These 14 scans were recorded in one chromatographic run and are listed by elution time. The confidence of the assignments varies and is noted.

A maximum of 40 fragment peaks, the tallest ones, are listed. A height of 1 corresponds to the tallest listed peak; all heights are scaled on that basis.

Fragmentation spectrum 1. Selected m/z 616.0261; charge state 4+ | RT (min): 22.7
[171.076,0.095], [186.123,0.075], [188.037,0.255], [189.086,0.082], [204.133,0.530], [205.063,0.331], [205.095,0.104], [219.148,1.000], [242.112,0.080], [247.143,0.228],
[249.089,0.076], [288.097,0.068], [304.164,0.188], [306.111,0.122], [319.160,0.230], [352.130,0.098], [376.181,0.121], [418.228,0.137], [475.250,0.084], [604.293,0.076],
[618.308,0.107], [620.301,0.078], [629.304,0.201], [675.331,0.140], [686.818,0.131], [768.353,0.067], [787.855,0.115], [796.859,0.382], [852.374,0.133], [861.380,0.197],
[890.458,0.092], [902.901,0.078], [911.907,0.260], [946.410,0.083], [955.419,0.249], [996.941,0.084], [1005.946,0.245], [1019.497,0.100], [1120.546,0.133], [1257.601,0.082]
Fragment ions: 171.076 -> internal-TS-H2O | 186.123 -> y2-H2O+ | 189.086 -> internal-TS | 204.133 -> y2+ | 205.063 -> internal-GM[+15.9949] | 205.095 -> internal-FG | 219.148 -> a2+ | 247.143 -> b2+ | 249.089 -> internal-M[+15.9949]T | 288.097 -> internal-GM[+15.9949]T-H2O | 304.164 -> b3+ | 306.111 -> internal-GM[+15.9949]T | 319.160 -> y3+ | 352.130 -> internal-FGM[+15.9949] | 418.228 -> y4+ | 604.293 -> y5+ | 620.301 -> y11-H2O++ | 629.304 -> y11++ | 675.331 -> y6+ | 686.818 -> y12++ | 768.353 -> y13++ | 787.855 -> y14-H2O++ | 796.859 -> y14++ | 852.374 -> y15-H2O++ | 861.380 -> y15++ | 890.458 -> y8+ | 902.901 -> y16-H2O++ | 911.907 -> y16++ | 946.410 -> y17-H2O++ | 955.419 -> y17++ | 996.941 -> y18-H2O++ | 1005.946 -> y18++ | 1019.497 -> y9+ | 1120.546 -> y10+ | 1257.601 -> y11+
Possible peptides:
1) VFGM[+15.9949]TSTEGYDHTESKAE[+57.0215]VDGK (confidence 0.40)
2) VFGM[+15.9949]TSTEGYDHTESKAEVD[+57.0215]GK (confidence 0.35)
3) other (confidence 0.25)
Too few site-determining ions to place the modification firmly.

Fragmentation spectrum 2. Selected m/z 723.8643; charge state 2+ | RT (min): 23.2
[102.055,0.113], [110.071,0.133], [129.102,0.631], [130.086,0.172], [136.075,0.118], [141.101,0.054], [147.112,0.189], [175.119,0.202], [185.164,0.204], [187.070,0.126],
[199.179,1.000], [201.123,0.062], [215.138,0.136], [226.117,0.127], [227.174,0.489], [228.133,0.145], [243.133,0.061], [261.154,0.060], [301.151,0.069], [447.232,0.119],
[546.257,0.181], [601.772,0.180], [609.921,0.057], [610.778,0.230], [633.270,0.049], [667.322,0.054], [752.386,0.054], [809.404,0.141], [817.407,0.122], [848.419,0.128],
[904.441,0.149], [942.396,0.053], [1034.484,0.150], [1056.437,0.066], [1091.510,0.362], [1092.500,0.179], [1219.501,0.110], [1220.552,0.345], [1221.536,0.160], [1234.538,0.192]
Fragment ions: 102.055 -> imm(E) | 129.102 -> y1-H2O+ | 130.086 -> y1-NH3+ | 147.112 -> y1+ | 187.070 -> internal-EG | 199.179 -> a2+ | 215.138 -> internal-LE-CO | 227.174 -> b2+ | 243.133 -> internal-LE | 261.154 -> y2+ | 301.151 -> internal-D[+57.0215]K | 447.232 -> y3+ | 546.257 -> y9++ | 601.772 -> y10-H2O++ | 610.778 -> y10++ | 667.322 -> y11++ | 848.419 -> y6+ | 1034.484 -> y8+ | 1091.510 -> y9+ | 1220.552 -> y10+
Possible peptides:
1) LLEGGETD[+57.0215]KWNK (confidence 0.55)
2) LLEGGETDK[+57.0215]WNK (confidence 0.15)
3) other (confidence 0.30)
Too few site-determining ions to place the modification firmly.

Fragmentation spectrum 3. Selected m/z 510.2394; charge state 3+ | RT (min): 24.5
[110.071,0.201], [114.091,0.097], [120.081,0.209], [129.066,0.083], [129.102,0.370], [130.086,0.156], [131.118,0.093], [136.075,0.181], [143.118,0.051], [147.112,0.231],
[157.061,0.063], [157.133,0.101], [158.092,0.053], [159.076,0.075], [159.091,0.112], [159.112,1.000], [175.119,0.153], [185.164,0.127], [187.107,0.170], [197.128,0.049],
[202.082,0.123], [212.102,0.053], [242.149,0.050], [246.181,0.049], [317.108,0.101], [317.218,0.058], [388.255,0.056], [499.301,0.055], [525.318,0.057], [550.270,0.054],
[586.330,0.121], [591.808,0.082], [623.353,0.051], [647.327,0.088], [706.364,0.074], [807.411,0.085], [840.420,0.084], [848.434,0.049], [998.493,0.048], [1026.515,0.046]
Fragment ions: 110.071 -> imm(H) | 129.102 -> y1-H2O+ | 130.086 -> y1-NH3+ | 147.112 -> y1+ | 159.091 -> imm(W) | 159.112 -> y3++ | 187.107 -> b2+ | 202.082 -> internal-SN | 242.149 -> internal-AAV | 246.181 -> y2+ | 317.108 -> internal-SND | 317.218 -> y3+ | 388.255 -> y4+ | 525.318 -> y5+ | 840.420 -> y7+
Possible peptides:
1) SVSNDWE[+57.0215]EHAAVK (confidence 0.35)
2) SVSNDWEE[+57.0215]HAAVK (confidence 0.35)
3) SVSNDWEEH[+57.0215]AAVK (confidence 0.05)
4) other (confidence 0.25)
Too few site-determining ions to place the modification firmly.

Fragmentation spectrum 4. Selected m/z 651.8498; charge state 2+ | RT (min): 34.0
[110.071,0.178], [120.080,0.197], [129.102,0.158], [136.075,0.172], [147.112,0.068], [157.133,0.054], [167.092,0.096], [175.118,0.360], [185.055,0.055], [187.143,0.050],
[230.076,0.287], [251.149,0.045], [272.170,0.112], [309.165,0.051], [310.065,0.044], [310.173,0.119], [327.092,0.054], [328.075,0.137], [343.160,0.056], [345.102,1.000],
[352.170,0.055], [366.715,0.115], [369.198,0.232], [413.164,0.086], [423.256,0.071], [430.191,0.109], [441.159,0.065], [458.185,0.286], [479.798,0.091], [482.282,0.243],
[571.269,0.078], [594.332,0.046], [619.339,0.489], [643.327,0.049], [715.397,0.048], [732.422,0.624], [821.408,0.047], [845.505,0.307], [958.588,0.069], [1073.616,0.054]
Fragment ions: 110.071 -> imm(H) | 175.118 -> y1+ | 230.076 -> b2+ | 251.149 -> internal-LH | 327.092 -> b3-H2O+ | 328.075 -> b3-NH3+ | 343.160 -> internal-NDL | 345.102 -> b3+ | 352.170 -> y2-NH3+ | 366.715 -> y5++ | 369.198 -> y2+ | 423.256 -> y6++ | 430.191 -> a4+ | 441.159 -> b4-NH3+ | 458.185 -> b4+ | 479.798 -> y7++ | 482.282 -> y3+ | 571.269 -> b5+ | 594.332 -> y9++ | 619.339 -> y4+ | 643.327 -> precursor-NH3++ | 715.397 -> y5-NH3+ | 732.422 -> y5+ | 821.408 -> b7+ | 845.505 -> y6+ | 958.588 -> y7+ | 1073.616 -> y8+
Possible peptides:
1) DNDLILHLH[+57.0215]R (confidence 0.90)
Elemental formula: C56H91N19O17
Precursor error: +0.8 ppm
Explained intensity: 80%
Species: Phaeodactylum tricornutum

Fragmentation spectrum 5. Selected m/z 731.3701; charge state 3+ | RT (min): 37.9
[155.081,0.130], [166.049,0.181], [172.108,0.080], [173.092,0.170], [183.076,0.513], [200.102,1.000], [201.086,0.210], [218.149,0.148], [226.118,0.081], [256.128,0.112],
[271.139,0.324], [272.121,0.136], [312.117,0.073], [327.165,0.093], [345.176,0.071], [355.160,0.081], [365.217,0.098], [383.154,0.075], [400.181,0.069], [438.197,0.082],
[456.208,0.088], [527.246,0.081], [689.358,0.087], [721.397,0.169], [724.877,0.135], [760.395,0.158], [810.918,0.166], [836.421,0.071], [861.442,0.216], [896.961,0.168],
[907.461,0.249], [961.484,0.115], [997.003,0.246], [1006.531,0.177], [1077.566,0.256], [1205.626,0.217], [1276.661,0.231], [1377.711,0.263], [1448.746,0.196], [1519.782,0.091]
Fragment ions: no ion series assigned
Possible peptides: no peptide assigned

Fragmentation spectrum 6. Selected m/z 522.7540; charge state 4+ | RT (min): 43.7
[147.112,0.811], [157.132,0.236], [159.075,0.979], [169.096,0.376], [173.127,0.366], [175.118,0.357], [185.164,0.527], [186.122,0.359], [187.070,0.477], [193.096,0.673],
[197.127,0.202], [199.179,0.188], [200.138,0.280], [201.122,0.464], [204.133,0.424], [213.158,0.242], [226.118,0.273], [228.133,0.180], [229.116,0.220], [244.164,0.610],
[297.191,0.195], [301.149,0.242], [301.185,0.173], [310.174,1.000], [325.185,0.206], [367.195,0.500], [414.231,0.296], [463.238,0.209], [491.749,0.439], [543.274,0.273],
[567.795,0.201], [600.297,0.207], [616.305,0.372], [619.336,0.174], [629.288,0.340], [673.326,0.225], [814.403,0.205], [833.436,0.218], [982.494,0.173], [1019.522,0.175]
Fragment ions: no ion series assigned
Possible peptides: unknown

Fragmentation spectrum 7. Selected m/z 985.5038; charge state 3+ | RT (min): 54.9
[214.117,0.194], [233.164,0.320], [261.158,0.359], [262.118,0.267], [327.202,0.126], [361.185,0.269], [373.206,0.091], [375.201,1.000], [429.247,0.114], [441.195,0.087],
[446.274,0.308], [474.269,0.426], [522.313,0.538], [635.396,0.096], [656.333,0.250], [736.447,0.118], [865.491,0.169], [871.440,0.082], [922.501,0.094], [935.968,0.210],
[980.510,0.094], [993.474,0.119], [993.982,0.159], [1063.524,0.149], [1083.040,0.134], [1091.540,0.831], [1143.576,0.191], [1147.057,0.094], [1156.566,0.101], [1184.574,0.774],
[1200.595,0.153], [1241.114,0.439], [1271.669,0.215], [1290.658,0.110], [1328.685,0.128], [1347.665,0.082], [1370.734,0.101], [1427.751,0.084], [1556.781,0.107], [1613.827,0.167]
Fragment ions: 214.117 -> internal-NV | 233.164 -> a2+ | 261.158 -> b2+ | 262.118 -> internal-FN | 327.202 -> internal-NVI | 361.185 -> internal-FNV | 375.201 -> b3+ | 441.195 -> internal-EPVD | 446.274 -> a4+ | 474.269 -> b4+ | 522.313 -> y4+ | 635.396 -> y5+ | 736.447 -> y6+ | 865.491 -> y7+ | 871.440 -> y14++ | 935.968 -> y15++ | 980.510 -> y8+ | 993.474 -> y16++ | 993.982 -> y16++ 13C | 1083.040 -> y18-NH3++ | 1091.540 -> y18++ | 1143.576 -> y9+ | 1147.057 -> y19-H2O++ | 1184.574 -> y20++ | 1241.114 -> y21++ | 1271.669 -> y10+ | 1290.658 -> y22++ | 1347.665 -> y23++ | 1370.734 -> y11+ | 1556.781 -> y12+ | 1613.827 -> y13+
Possible peptides:
1) IFNVIGEPVDEQGE[+57.0215]VKYDETLPIHR (confidence 0.60)
2) IFNVIGEPVDEQGEVK[+57.0215]YDETLPIHR (confidence 0.05)
3) other (confidence 0.35)
Too few site-determining ions to place the modification firmly.

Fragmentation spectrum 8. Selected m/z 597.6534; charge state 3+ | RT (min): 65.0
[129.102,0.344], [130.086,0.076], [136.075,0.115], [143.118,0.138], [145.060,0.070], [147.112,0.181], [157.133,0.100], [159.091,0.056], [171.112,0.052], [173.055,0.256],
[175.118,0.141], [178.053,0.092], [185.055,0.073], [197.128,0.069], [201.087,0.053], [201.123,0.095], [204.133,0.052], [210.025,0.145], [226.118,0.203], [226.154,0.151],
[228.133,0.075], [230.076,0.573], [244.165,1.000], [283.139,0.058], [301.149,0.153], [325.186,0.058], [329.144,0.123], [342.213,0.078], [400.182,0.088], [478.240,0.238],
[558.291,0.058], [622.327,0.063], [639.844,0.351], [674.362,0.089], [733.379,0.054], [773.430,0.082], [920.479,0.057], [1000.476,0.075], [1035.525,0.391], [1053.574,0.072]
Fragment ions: 129.102 -> y1-H2O+ | 130.086 -> y1-NH3+ | 143.118 -> internal-VA-CO | 145.060 -> a2+ | 147.112 -> y1+ | 171.112 -> internal-VA | 173.055 -> b2+ | 197.128 -> internal-PV | 226.118 -> internal-PQ | 226.154 -> y2-H2O+ | 228.133 -> internal-QV | 230.076 -> b3+ | 244.165 -> y2+ | 301.149 -> a4+ | 325.186 -> internal-PQV | 329.144 -> b4+ | 400.182 -> b5+ | 478.240 -> internal-PQVH[+15.9949] | 558.291 -> internal-PVVFD | 639.844 -> y11++ | 674.362 -> internal-PQVH[+15.9949]PV | 1053.574 -> y9+
Possible peptides:
1) DGGVAIPQVH[+15.9949]PVVFDPK (confidence 0.55)
2) DGGVAIPQVHP[+15.9949]VVFDPK (confidence 0.10)
3) other (confidence 0.35)
Too few site-determining ions to place the modification firmly.

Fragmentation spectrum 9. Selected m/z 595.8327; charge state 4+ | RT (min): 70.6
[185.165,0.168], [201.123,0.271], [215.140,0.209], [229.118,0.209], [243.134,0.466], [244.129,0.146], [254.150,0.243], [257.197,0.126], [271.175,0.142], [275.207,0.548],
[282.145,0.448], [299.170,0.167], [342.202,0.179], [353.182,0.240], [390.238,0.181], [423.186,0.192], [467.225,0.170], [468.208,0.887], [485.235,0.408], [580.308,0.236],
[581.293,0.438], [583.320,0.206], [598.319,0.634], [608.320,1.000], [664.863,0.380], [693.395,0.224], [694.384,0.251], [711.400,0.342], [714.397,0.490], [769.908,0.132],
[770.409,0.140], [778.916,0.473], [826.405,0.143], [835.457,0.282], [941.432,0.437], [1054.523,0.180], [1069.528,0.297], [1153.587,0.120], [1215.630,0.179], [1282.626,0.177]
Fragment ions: no ion series assigned
Possible peptides: unknown

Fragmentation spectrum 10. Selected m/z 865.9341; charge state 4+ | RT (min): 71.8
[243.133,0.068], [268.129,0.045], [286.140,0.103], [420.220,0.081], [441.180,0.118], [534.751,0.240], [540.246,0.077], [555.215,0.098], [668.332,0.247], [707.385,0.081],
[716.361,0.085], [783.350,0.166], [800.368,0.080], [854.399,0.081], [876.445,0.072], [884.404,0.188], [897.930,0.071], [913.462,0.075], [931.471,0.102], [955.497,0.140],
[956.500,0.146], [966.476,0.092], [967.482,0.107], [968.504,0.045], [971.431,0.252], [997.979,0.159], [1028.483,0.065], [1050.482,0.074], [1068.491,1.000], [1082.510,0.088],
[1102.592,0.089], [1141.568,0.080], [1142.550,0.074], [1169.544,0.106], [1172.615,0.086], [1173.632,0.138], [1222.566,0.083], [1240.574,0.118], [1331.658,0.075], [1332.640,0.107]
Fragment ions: 243.133 -> internal-IE | 268.129 -> internal-TPS-H2O | 286.140 -> internal-TPS | 420.220 -> y4+ | 534.751 -> y10++ | 668.332 -> y6+ | 783.350 -> b7+ | 854.399 -> b8+ | 884.404 -> y8+ | 931.471 -> y26+++ | 967.482 -> b9+ | 971.431 -> y9+ | 997.979 -> b18++ | 1050.482 -> y10-H2O+ | 1068.491 -> y10+ | 1082.510 -> b10+ | 1169.544 -> y11+ | 1222.566 -> y12-H2O+ | 1240.574 -> y12+
Possible peptides:
1) TVVTDH[+15.9949]NAIDLDQAKIEDLLATPSTDTFSSAR (confidence 0.35)
2) other (confidence 0.65)

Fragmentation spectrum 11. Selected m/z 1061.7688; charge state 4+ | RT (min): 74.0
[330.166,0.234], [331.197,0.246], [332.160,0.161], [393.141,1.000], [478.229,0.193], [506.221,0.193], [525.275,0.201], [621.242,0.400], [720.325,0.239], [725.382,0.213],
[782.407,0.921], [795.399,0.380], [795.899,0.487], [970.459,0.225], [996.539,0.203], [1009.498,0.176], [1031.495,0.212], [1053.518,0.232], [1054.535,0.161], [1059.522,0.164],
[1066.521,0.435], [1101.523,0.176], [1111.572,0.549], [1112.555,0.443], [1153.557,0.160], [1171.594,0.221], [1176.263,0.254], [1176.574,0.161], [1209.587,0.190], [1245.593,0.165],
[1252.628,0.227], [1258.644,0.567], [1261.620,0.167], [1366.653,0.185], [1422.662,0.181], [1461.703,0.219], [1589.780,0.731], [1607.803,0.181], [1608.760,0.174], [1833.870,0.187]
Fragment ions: 330.166 -> internal-SEL | 331.197 -> y3+ | 332.160 -> internal-PAY | 393.141 -> b4+ | 478.229 -> a5+ | 506.221 -> b5+ | 525.275 -> y4+ | 621.242 -> b6+ | 720.325 -> b7+ | 725.382 -> y6+ | 782.407 -> y7+ | 795.399 -> y14++ | 795.899 -> y14++ 13C | 996.539 -> y9+ | 1111.572 -> y10+ | 1258.644 -> y11+ | 1261.620 -> b24-H2O++ | 1366.653 -> b38+++ | 1589.780 -> y14+
Possible peptides:
1) GGYDLDVSELFDGNNKFIADKLAGDPAYFDTLGTVH[+57.0215]SPK (confidence 0.40)
2) other (confidence 0.60)

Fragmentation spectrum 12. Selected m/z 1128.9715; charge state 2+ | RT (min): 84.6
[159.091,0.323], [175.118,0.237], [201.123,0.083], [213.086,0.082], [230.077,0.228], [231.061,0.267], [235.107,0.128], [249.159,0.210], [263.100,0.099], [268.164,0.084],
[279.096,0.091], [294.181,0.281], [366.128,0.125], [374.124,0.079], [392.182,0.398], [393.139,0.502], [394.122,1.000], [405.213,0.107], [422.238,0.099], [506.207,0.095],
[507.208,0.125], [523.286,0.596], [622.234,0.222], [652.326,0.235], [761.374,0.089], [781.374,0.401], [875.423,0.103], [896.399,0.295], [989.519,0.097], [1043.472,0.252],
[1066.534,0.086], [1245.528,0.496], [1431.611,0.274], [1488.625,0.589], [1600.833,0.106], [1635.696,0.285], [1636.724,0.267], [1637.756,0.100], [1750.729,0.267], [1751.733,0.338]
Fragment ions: 159.091 -> imm(W) | 231.061 -> b2+ | 235.107 -> internal-SF | 263.100 -> internal-DF | 279.096 -> internal-DY | 294.181 -> y2+ | 366.128 -> a3+ | 392.182 -> internal-DYI | 394.122 -> b3+ | 405.213 -> y3-NH3+ | 422.238 -> y3+ | 506.207 -> internal-DFGW | 507.208 -> b4+ | 523.286 -> y4+ | 622.234 -> b5+ | 652.326 -> y5+ | 781.374 -> y6+ | 896.399 -> y7+ | 1043.472 -> y8+ | 1245.528 -> y10+ | 1431.611 -> y11+ | 1488.625 -> y12+ | 1635.696 -> y13+ | 1750.729 -> y14+ | 1751.733 -> y14+ 13C
Possible peptides:
1) N[+0.9840]DYIDFGWDSFDEETQFK (confidence 0.95)
Elemental formula: C103H133N21O37
Precursor error: +5.0 ppm
Explained intensity: 76%

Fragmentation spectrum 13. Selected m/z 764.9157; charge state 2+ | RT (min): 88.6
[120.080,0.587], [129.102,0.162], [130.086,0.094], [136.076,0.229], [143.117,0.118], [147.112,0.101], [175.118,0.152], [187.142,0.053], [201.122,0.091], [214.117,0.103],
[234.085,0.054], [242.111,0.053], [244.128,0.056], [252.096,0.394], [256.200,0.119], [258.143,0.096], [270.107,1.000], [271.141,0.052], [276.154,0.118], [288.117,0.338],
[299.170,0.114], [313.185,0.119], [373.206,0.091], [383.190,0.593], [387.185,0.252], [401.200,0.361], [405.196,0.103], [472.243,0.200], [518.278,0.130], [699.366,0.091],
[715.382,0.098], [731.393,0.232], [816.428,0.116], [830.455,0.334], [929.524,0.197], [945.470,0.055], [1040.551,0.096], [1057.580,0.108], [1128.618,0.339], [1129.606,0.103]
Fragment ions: 129.102 -> y1-H2O+ | 130.086 -> y1-NH3+ | 147.112 -> y1+ | 214.117 -> internal-VN | 258.143 -> y2-H2O+ | 270.107 -> b3-H2O+ | 276.154 -> y2+ | 288.117 -> b3+ | 299.170 -> internal-AQV | 313.185 -> internal-IAQ | 373.206 -> a4+ | 383.190 -> b4-H2O+ | 387.185 -> y3-H2O+ | 401.200 -> b4+ | 405.196 -> y3+ | 472.243 -> b5+ | 518.278 -> y4+ | 699.366 -> b7+ | 731.393 -> y6+ | 830.455 -> y7+ | 929.524 -> y8+ | 1040.551 -> y9-NH3+ | 1057.580 -> y9+ | 1128.618 -> y10+
Possible peptides:
1) [+27.9949]-ASTIAQVVNVLEEK (confidence 0.90)
Elemental formula: C66H113N17O24
Precursor error: +1.6 ppm
Explained intensity: 70%
Species: Phaeodactylum tricornutum

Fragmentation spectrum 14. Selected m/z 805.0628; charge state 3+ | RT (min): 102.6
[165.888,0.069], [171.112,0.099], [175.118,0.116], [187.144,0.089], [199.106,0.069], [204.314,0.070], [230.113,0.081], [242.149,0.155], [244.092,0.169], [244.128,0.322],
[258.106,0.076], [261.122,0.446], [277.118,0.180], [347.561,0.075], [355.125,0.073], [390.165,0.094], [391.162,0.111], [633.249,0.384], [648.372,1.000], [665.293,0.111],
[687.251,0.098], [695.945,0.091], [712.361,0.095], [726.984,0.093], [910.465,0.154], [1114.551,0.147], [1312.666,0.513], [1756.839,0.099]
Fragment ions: 171.112 -> internal-GL | 199.106 -> internal-PT | 242.149 -> internal-IQ | 244.092 -> internal-EN | 258.106 -> internal-EAG | 261.122 -> b2+ | 277.118 -> internal-FE | 390.165 -> b3+ | 391.162 -> internal-FEN | 633.249 -> b5+ | 648.372 -> y6+ | 665.293 -> internal-PTGFFD | 687.251 -> b6-NH3+ | 910.465 -> y8+ | 1114.551 -> y10+ | 1312.666 -> y12+
Possible peptides:
1) [+42.0106]-AFENEAGVIQPTGFFDPFGLSK (confidence 0.40)
2) other (confidence 0.60)

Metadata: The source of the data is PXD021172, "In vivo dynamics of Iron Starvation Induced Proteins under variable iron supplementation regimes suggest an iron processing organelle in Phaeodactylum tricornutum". The sample originates from Phaeodactylum tricornutum. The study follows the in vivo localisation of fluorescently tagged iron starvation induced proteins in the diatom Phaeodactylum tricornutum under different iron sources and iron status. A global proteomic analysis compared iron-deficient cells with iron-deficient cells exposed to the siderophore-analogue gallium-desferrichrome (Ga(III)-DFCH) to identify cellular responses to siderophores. Cells grown in Mf medium, then 3 days iron-deficient ± 1 µM Ga(III)-DFCH; sonication with digitonin, acetone precipitation, trypsin digestion, ZipTip desalting; nanoLC C18 50 cm, 2 h gradient, Q Exactive Plus, HCD Top20 DDA. The digesting enzyme was trypsin. The instrument was Q Exactive Plus.